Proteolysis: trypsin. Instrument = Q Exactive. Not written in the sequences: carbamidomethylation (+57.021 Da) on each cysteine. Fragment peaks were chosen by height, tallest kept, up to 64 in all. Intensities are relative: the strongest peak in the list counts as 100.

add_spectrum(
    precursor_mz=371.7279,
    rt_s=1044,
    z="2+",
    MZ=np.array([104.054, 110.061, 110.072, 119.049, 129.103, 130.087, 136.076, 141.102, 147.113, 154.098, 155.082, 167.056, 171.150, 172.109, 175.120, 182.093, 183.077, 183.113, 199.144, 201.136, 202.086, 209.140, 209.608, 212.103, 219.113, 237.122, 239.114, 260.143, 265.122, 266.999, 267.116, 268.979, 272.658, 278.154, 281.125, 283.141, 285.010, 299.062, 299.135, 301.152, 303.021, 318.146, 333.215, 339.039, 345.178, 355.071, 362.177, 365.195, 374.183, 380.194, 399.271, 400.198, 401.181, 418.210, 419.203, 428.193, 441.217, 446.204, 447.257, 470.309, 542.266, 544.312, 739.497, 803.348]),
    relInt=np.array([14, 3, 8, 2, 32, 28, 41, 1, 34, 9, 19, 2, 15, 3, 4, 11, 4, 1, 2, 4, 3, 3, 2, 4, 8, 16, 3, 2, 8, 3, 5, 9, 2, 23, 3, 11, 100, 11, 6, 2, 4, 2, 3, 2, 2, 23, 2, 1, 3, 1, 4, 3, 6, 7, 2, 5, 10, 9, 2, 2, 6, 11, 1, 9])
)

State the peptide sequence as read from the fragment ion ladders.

At charge 2+, a precursor m/z of 371.7279 gives a neutral mass of 741.441 Da.

y series from the C-terminal end, starting value H2O + H+ (19.018):
y1 147.113: +128.095 = K
y3 333.215: +186.102 = perhaps S + V (order unknown)
y4 447.257: +114.042 = N
y5 544.312: +97.055 = P
Subtract the last y ion from the whole peptide (MH+): 198.14 = tentatively V + V

These singly charged ions give only part of the sequence: <198.14>PN<186.102>K.

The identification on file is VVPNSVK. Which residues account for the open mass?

VV weighs 198.137, for the gap of 198.14.
SV weighs 186.100, for the gap of 186.102.
Peptide mass: 741.438 Da (calculated).

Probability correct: 90%
Marked peaks: 129.10 [y1-H2O], 130.09 [y1-NH3], 147.11 [y1], 171.15 [a2], 199.14 [b2], 272.66 [y5^2], 333.22 [y3], 447.26 [y4], 544.31 [y5]